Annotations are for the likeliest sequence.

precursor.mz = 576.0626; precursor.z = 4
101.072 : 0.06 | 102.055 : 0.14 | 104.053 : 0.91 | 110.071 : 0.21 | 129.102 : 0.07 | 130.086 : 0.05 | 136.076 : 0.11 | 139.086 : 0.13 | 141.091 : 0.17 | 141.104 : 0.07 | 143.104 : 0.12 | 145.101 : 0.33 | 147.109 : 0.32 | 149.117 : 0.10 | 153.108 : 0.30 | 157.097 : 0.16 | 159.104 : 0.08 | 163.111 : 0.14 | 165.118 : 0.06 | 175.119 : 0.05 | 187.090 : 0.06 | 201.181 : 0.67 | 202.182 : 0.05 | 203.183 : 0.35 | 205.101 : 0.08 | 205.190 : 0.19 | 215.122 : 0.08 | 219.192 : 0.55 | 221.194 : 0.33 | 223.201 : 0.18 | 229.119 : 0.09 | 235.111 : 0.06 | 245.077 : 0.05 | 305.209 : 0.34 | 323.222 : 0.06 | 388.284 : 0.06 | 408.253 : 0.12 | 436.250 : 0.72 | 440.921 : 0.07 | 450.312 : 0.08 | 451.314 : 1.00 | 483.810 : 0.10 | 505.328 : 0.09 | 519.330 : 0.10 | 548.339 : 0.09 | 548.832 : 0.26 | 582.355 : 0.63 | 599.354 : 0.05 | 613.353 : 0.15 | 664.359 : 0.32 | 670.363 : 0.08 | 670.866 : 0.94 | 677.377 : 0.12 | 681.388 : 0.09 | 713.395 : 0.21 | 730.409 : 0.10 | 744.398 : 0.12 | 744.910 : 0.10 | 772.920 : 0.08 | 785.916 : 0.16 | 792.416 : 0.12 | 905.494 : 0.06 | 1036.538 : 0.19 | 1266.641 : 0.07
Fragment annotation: 451.314 (y1); 582.355 (y2); 713.395 (y3); 436.250 (b1); 664.359 (b3); 548.832 (b4^2); 613.353 (b5^2); 670.866 (b6^2); 744.398 (b7^2); 785.916 (b8-H2O^2); 408.253 (a1); 245.077 (int ED); 677.377 (int DK[iTRAQ8plex]E); 102.055 (immonium E); 104.053 (immonium M); 305.209 (cleaved tag)
Sequences that fit:
- [iTRAQ8plex]-MLDK[iTRAQ8plex]EDFTMMK[iTRAQ8plex], probability 0.99
Precursor error: -5.8 ppm | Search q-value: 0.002

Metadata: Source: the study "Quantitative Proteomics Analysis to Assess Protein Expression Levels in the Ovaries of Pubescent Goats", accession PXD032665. The sample comes from Capra hircus. Experimental condition: strain: Anhui white goat; material: ovary; itraq mix: prepubertal and pubertal ovaries. The sample was digested using trypsin. The experiment used Q Exactive HF as its mass spectrometer.